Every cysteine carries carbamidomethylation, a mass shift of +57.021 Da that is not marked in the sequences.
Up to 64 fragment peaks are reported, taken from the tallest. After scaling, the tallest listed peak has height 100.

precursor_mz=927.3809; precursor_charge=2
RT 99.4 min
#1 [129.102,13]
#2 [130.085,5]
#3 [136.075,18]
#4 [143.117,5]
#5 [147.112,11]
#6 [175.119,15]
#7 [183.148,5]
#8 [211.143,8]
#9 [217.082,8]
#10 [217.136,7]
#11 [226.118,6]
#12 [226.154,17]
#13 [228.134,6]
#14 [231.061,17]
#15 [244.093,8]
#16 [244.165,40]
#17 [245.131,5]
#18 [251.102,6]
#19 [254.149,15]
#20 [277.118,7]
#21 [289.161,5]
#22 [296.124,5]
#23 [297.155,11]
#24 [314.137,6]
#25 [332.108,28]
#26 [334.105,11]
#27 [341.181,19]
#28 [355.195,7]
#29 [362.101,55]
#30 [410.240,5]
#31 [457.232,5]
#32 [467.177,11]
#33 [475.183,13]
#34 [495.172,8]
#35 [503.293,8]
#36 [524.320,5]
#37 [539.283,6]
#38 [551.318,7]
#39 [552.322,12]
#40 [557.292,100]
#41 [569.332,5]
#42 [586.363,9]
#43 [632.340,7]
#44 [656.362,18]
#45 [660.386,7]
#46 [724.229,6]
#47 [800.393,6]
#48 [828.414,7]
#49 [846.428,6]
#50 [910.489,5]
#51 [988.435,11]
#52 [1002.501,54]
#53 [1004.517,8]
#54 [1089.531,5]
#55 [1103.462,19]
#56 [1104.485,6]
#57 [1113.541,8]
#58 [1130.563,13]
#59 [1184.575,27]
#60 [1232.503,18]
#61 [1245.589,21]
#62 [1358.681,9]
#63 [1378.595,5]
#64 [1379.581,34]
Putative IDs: {"DDMIFEDCGN[Deamidated]VPSEPK": 0.98}
Theoretical neutral mass: 1852.7495 Da; Precursor mass error: -1.2 ppm; Backbone bonds with an ion: 11 of 15; Protein: Sodium/potassium-transporting ATPase subunit beta-1 (Atp1b1, P14094); Position in protein: 119-134; Protein's organism: Mus musculus; Order not shown by the fragments: G9-N10, P12-E14
Matched peaks:
  129.102 y1-H2O
  130.085 y1-NH3
  147.112 y1
  217.082 internal-SE
  217.136 internal-MI-CO
  226.154 y2-H2O
  231.061 b2
  244.165 y2
  245.131 internal-MI
  277.118 internal-FE
  296.124 internal-PSE-H2O
  314.137 internal-PSE
  334.105 a3
  355.195 y3-H2O
  362.101 b3
  475.183 b4
  539.283 y5-H2O
  557.292 y5
  656.362 y6
  828.414 y8
  988.435 y9
  1103.462 y10
  1232.503 y11
  1379.581 y12

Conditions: Sample from Mus musculus. Sample conditions: genotype: wild type. Digestion of the proteins employed trypsin. The instrument was Q Exactive Plus, and the fragmentation method was HCD.